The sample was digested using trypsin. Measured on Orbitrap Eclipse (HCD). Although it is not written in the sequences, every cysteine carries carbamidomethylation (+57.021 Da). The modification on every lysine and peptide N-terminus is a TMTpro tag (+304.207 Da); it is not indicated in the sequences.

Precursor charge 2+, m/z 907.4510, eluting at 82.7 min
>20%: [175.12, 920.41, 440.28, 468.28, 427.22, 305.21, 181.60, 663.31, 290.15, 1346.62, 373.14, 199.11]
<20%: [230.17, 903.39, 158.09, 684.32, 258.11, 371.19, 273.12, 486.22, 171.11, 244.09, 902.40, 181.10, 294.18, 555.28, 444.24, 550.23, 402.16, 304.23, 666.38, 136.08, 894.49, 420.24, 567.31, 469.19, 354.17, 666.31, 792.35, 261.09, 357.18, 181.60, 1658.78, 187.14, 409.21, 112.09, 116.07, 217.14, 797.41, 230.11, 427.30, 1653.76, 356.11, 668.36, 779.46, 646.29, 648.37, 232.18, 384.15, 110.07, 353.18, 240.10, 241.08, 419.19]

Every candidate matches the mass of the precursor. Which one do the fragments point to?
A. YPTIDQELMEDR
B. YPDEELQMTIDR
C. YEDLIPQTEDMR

Answer: A

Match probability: 99%
Peak annotations: R-NH3 immonium (112.09), Y immonium (136.08), y(1)-NH3+ (158.09), int(PT-CO) (171.11), y(1)+ (175.12), int(PT-H2O) (181.10), int(PT) (199.11), int(QE-CO) (230.11), int(QE-H2O) (240.10), int(DQ) (244.09), int(QE) (258.11), int(ME) (261.09), y(2)-NH3+ (273.12), y(2)+ (290.15), tag ion (305.21), int(QEL-H2O) (353.18), int(IDQ) (357.18), int(QEL) (371.19), int(DQE) (373.14), y(3)-NH3+ (402.16), y(3)+ (419.19), int(PTID) (427.22), a(1)+ (440.28), b(1)+ (468.28), int(IDQE) (486.22), y(4)+ (550.23), int(PTIDQ) (555.28), y(5)-NH3+ (646.29), b(3)-H2O+ (648.37), y(5)+ (663.31), b(3)+ (666.38), int(PTIDQE) (684.32), b(4)+ (779.46), y(6)+ (792.35), b(5)+ (894.49), y(7)-H2O+ (902.40), y(7)-NH3+ (903.39), y(7)+ (920.41), y(11)+ (1346.62)